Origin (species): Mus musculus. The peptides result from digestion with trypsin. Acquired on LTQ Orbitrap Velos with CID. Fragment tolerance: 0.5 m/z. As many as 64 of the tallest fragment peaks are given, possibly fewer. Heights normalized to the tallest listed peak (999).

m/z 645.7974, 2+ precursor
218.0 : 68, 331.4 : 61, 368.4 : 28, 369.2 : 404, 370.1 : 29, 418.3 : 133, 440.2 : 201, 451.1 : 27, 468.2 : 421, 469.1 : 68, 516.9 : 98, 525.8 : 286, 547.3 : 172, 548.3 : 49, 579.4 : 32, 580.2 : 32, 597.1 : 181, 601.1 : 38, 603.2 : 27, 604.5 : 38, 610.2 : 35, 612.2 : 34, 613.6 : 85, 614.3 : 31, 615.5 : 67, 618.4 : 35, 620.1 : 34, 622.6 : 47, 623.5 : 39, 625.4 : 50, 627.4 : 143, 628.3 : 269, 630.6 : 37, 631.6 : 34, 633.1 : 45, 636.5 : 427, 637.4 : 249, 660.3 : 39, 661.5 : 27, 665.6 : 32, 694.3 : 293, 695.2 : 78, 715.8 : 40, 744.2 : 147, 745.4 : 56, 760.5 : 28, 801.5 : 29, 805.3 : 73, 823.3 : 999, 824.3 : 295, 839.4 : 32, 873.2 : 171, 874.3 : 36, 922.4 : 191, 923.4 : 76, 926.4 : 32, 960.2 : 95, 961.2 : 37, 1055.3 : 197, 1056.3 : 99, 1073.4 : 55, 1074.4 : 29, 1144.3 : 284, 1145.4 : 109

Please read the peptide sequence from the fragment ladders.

The uncharged mass of the precursor at m/z 645.7974 (2+) is 1289.580 Da.

y-ion ladder, read starting at the C-terminus, from H2O plus a proton (19.018):
y2 218.0: +199.0 = a gap that fits A + K/Q (order open)
y4 418.3: +200.3 = a gap that fits A + E, or L/I + S, or T + V (order open)
y5 547.3: +129.0 = E
y6 694.3: +147.0 = a mass that would fit F, or M(+15.99)
y7 823.3: +129.0 = E
y8 922.4: +99.1 = V
Delta (MH+ - last y): 368.2 = an unread stretch

b-ion series, N-terminus onward, starting at 1.007 (a proton):
b ion 369.2: +368.2 = an unread stretch
b ion 468.2: +99.0 = V
b ion 597.1: +128.9 = E
b ion 744.2: +147.1 = a mass that would fit F, or M(+15.99)
b ion 873.2: +129.0 = E
b ion 960.2: +87.0 = S
b ion 1073.4: +113.2 = L/I
b ion 1144.3: +70.9 = A
Whole peptide (MH+, less water) minus the last b ion: 128.3 = K/Q

What the steps support is {368.2}VE{147.1}ESLA(K/Q); they leave the rest open. L = Leu or Ile.

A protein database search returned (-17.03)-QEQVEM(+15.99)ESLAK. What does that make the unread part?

(-17.03)-QEQ accounts for the 368.2 gap (calc. 368.133).
M(+15.99) accounts for the 147.1 gap (calc. 147.035).
The peptide's calculated mass is 1289.581 Da.

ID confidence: 0.99
What each peak is:
y2	218.0
b3	369.2
b3 isotope	370.1
y4	418.3
a4	440.2
b4-NH3	451.1
b4	468.2
b4 isotope	469.1
y9-H2O^2+	516.9
y9^2+	525.8
y5	547.3
y5 isotope	548.3
b5	597.1
precursor-H2O^2+	636.5
y6	694.3
y6 isotope	695.2
b6	744.2
y7-H2O	805.3
y7	823.3
y7 isotope	824.3
b7	873.2
b7 isotope	874.3
y8	922.4
y8 isotope	923.4
b8	960.2
b8 isotope	961.2
b9-H2O	1055.3
b9	1073.4
b9 isotope	1074.4
b10	1144.3
b10 isotope	1145.4